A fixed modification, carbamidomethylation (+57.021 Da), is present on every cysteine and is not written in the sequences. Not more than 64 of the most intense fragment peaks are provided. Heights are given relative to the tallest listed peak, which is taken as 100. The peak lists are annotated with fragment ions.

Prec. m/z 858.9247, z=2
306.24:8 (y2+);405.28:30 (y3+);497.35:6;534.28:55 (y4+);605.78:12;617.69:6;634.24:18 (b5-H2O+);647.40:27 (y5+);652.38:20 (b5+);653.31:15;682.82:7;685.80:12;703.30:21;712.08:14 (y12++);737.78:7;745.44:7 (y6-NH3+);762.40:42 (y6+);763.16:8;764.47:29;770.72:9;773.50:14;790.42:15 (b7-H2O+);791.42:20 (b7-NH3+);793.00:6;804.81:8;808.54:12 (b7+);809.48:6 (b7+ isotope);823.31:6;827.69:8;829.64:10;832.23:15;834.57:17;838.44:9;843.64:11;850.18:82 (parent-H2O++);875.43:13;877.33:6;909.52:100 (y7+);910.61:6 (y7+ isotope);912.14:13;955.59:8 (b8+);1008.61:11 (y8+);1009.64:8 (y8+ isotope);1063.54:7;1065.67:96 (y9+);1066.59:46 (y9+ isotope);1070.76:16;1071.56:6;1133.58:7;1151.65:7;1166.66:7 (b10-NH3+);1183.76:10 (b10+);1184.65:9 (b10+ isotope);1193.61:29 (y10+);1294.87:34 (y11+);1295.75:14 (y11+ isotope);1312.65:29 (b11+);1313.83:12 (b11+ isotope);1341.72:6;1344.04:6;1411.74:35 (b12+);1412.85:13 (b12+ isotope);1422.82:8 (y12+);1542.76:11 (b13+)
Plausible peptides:
1. FFQTQGVFDIEVMR: confident, 99%
Chemical formula: C79H117N19O22S
Residues whose order the peaks leave open: none

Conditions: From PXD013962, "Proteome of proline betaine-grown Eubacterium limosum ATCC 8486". The material is from Eubacterium limosum. Anaerobic cultures harvested at OD600 0.45; cryogrinding, RIPA and urea/thiourea lysis, TCA precipitation, trypsin digestion; 2D LC (high-pH C18, 8 fractions, then low-pH C18) on Orbitrap Fusion with CID/ETD ion-trap MS2. Conditions of this sample: strain: ATCC 8486; material: cells; medium: defined medium with 50 mM proline betaine; treatment: growth substrate proline betaine. Proteolytic enzyme: trypsin. Run on Orbitrap Fusion. Low-resolution MS/MS; allow 0.5 m/z on fragment masses.